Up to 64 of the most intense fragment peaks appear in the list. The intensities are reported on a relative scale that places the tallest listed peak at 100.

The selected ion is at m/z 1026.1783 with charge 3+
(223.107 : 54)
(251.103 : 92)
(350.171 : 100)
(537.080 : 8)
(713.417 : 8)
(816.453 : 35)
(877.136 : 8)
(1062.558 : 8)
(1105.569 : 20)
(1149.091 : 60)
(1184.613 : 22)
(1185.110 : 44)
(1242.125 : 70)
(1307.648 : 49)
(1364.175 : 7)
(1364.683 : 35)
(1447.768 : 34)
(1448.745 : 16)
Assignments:
y7	713.42
y21(2+)	1105.57
y22(2+) +S	1149.09
y23(2+) +A	1184.61
y24(2+) +D	1242.13
y25(2+) +M	1307.65
y26(2+) +L	1364.18
b2 +SY	251.10
b3 +V	350.17
a2	223.11
y23(2+) M+1	1185.11
Possible peptides:
- SYVLMDASSGNVLVENNGDERLPPASLTK 0.90
Mods: none
Chemical formula: C131H214N36O47S
Theoretical neutral mass: 3075.5183 Da
Error: -1.7 ppm
Cleavages seen: 8 of 28
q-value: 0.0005
Protein match: serine-type D-Ala-D-Ala carboxypeptidase (dacA, Q88DM2)
Position in protein: 39-67
Precursor neutral mass: 3075.513 Da
Order not shown by the fragments: S1-Y2, S9-L22, P23-K29

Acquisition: The sample material stems from Pseudomonas putida KT2440. Sample details: strain: PaW85 (KT2440 isogenic); material: whole cells; genotype: wild type; medium: M9 glucose + casamino acids; time: mid-log phase. Protein cleavage by trypsin. Acquired on LTQ Orbitrap XL.